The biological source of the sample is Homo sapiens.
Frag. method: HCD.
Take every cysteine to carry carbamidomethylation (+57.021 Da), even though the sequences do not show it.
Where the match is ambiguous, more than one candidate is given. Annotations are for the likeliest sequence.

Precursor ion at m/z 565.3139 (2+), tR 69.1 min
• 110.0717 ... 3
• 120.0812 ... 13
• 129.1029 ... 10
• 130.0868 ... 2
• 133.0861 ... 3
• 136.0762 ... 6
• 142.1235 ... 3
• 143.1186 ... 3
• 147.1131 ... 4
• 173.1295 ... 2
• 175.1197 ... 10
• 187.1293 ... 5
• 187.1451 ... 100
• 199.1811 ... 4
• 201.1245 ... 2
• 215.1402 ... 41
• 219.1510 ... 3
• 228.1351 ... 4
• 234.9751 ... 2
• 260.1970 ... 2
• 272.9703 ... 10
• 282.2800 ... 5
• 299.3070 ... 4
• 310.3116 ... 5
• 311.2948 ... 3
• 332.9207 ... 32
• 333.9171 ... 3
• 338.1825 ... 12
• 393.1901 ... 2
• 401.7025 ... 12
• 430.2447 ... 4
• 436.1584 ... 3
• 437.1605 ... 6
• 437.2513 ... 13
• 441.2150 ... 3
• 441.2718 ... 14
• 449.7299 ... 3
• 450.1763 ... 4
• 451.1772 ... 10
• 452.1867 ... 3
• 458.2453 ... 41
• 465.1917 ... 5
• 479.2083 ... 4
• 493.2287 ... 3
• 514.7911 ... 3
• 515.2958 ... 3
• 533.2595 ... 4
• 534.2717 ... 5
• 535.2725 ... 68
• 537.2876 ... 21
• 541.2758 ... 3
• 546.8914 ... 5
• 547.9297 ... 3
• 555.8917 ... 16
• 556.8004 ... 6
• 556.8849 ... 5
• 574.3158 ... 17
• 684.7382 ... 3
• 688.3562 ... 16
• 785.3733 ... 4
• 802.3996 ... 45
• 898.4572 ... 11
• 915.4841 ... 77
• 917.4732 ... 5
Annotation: 110.0717 is imm H, 136.0762 is imm Y, 175.1197 is y1, 187.1451 is a2, 215.1402 is b2, 228.1351 is internal LN, 338.1825 is y2, 393.1901 is y6-NH3 2+, 401.7025 is y6 2+, 437.2513 is y3, 449.7299 is y7-NH3 2+, 458.2453 is y7 2+, 514.7911 is y8 2+, 515.2958 is y8 2+ M+1, 556.8004 is parent-NH3 2+, 574.3158 is y4, 688.3562 is y5, 785.3733 is y6-NH3, 802.3996 is y6, 898.4572 is y7-NH3, 915.4841 is y7
Leading candidate: TILNNHVYR
Chance of being right: 99%
Modified residues: none
Formula: C50H80N16O14
Theoretical neutral mass: 1128.6040 Da
Taxon: Homo sapiens
Residues whose order the peaks leave open: none